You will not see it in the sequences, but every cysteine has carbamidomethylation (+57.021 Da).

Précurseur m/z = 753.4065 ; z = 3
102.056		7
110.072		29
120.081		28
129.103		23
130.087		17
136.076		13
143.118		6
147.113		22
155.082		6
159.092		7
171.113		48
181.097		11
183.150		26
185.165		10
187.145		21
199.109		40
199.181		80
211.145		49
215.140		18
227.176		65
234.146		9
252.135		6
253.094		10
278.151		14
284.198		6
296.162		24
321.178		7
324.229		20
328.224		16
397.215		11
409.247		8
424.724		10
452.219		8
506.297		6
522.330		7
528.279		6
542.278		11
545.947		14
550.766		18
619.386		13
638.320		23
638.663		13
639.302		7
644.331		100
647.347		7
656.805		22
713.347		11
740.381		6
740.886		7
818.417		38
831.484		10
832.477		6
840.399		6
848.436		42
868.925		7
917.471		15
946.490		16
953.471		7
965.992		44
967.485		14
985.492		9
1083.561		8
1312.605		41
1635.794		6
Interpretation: IITPPTPIIPDDHPLWMSSK
Certainty: 0.99
Also possible: none
Chemical formula: C105H164N24O29S | Monoisotopic mass: 2257.1817 Da | Precursor mass error: +7.1 ppm | Taxon: Homo sapiens | Precursor neutral mass: 2257.198 Da | Order taken from the database: P7-I8, P10-D11, P14-W16
Annotated peaks:
102.056		7 = unassigned
110.072		29 = imm H
120.081		28 = unassigned
129.103		23 = y1-H2O
130.087		17 = y1-NH3
136.076		13 = unassigned
143.118		6 = unassigned
147.113		22 = y1
155.082		6 = unassigned
159.092		7 = imm W
171.113		48 = internal TP-CO
181.097		11 = internal TP-H2O
183.150		26 = internal PI-CO
185.165		10 = unassigned
187.145		21 = internal IT-CO
199.109		40 = internal TP
199.181		80 = a2
211.145		49 = internal PI
215.140		18 = internal IT
227.176		65 = b2
234.146		9 = y2
252.135		6 = unassigned
253.094		10 = internal DH
278.151		14 = internal TPP-H2O
284.198		6 = unassigned
296.162		24 = internal TPP
321.178		7 = y3
324.229		20 = internal PII
328.224		16 = b3
397.215		11 = unassigned
409.247		8 = internal ITPP
424.724		10 = y7 2+
452.219		8 = y4
506.297		6 = internal PPTPI
522.330		7 = b5
528.279		6 = unassigned
542.278		11 = unassigned
545.947		14 = unassigned
550.766		18 = y9 2+
619.386		13 = internal PPTPII
638.320		23 = unassigned
638.663		13 = unassigned
639.302		7 = unassigned
644.331		100 = y17 3+
647.347		7 = unassigned
656.805		22 = y11 2+
713.347		11 = y12 2+
740.381		6 = unassigned
740.886		7 = unassigned
818.417		38 = y14 2+
831.484		10 = unassigned
832.477		6 = unassigned
840.399		6 = unassigned
848.436		42 = y7
868.925		7 = unassigned
917.471		15 = y16 2+
946.490		16 = unassigned
953.471		7 = unassigned
965.992		44 = y17 2+
967.485		14 = y8-H2O
985.492		9 = y8
1083.561		8 = unassigned
1312.605		41 = y11
1635.794		6 = unassigned

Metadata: Sample from Homo sapiens. Fragmented by HCD.